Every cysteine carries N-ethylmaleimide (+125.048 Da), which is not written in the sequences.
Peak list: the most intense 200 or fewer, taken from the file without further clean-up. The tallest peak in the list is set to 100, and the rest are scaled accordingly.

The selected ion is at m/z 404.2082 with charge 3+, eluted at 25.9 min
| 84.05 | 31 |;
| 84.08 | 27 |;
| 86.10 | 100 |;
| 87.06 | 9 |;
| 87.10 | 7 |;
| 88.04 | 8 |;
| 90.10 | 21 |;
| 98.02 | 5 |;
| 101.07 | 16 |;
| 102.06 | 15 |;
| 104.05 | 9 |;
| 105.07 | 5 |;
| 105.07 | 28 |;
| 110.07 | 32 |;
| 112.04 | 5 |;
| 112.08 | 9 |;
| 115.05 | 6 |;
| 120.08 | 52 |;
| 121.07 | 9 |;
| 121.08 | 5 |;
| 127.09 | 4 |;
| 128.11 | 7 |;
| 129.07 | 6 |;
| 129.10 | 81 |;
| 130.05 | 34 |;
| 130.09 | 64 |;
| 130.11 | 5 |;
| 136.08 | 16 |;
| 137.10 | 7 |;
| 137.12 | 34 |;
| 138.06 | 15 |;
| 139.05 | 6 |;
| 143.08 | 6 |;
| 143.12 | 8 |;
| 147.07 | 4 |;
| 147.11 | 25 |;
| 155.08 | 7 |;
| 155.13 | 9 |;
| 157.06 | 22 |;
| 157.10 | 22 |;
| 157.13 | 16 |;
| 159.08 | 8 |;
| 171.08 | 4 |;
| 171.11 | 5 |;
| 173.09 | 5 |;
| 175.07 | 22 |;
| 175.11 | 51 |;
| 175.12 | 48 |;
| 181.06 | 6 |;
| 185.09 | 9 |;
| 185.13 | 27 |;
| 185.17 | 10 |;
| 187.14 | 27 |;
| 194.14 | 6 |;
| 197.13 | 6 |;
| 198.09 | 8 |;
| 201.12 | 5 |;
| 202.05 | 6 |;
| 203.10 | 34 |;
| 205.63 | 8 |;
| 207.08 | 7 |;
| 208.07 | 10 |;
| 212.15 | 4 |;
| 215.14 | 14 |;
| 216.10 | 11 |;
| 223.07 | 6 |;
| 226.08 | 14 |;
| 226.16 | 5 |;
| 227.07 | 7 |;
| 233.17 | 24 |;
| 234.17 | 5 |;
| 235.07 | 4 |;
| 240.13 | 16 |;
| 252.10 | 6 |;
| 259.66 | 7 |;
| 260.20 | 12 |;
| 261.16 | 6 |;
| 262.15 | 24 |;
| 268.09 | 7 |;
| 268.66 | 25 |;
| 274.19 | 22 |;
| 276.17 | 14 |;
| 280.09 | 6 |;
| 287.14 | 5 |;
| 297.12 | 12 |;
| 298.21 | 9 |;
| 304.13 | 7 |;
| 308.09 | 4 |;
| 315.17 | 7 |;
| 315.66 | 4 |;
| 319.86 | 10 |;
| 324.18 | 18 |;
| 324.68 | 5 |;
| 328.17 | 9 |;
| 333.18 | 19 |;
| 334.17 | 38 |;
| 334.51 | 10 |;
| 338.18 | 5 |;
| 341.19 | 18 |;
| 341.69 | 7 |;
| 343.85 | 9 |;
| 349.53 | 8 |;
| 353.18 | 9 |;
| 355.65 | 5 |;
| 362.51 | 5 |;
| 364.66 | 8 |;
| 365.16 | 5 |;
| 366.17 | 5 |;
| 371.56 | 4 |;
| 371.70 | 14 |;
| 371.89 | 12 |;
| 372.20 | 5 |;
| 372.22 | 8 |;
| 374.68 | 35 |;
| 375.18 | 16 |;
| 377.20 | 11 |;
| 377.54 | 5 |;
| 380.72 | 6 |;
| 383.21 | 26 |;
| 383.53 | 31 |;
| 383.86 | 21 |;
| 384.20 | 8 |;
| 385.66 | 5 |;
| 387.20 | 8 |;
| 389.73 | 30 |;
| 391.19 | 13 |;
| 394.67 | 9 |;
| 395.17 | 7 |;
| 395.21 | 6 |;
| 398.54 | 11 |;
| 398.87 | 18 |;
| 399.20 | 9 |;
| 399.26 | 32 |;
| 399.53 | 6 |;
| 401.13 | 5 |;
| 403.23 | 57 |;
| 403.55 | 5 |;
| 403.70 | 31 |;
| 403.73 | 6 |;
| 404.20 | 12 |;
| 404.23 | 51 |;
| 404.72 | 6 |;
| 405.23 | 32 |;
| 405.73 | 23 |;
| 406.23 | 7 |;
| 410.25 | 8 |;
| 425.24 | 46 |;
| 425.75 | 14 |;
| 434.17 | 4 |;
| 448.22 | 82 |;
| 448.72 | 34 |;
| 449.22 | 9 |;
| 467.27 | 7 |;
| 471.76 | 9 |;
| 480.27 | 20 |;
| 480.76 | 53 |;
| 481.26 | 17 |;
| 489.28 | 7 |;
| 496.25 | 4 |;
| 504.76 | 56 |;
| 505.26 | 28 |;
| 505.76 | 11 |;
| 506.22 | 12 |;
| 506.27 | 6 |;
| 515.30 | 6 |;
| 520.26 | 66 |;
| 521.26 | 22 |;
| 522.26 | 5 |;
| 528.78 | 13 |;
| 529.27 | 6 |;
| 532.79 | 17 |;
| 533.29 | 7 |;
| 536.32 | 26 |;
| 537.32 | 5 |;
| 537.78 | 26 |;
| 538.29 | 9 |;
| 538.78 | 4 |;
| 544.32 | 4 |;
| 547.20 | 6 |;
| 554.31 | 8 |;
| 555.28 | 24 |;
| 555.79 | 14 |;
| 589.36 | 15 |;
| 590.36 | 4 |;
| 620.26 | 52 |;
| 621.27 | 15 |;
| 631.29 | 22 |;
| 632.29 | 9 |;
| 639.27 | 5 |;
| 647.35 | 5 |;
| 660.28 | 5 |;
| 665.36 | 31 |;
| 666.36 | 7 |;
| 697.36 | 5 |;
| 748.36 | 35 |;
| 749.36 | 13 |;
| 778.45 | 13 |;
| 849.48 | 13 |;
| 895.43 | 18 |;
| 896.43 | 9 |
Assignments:
- 175.12: y1
- 262.15: y2
- 391.19: y3
- 506.22: y4
- 620.26: y5
- 748.36: y6
- 374.68: y6 2+
- 895.43: y7
- 448.22: y7 2+
- 504.76: y8 2+
- 555.28: y9 2+
- 203.10: b2
- 366.17: y6-NH3 2+
- 496.25: y8-NH3 2+
- 185.09: b2-H2O
- 175.11: a2
- 84.05: immonium E-H2O
- 84.08: immonium K-NH3
- 86.10: immonium L/I
- 87.06: immonium N
- 88.04: immonium D
- 102.06: immonium E
- 120.08: immonium F
- 87.10: immonium L/I 13C
- 121.08: immonium F 13C
- 375.18: y6 2+ 13C
- 448.72: y7 2+ 13C
- 449.22: y7 2+ 13C2
- 505.26: y8 2+ 13C
- 505.76: y8 2+ 13C2
- 506.27: y8 2+ 13C3
- 555.79: y9 2+ 13C
- 621.27: y5 13C
- 749.36: y6 13C
- 896.43: y7 13C
Candidate sequences:
1. TTIFKNDESR: 0.99
Mods: none
Theoretical neutral mass: 1209.5990 Da
Precursor error: +3.1 ppm
Matched intensity: 29%
Cleavages seen: 9 of 9
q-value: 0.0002
Measured neutral mass: 1209.603 Da
Order taken from the database: none

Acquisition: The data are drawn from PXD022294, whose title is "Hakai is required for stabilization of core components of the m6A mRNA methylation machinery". Material from Drosophila melanogaster was analysed. Experimental condition: strain: S2R+; material: cells; silac mix: Hakai knockdown (heavy) vs lacZ control knockdown (light), forward. The sample was digested using trypsin. Instrument: Q Exactive Plus, HCD.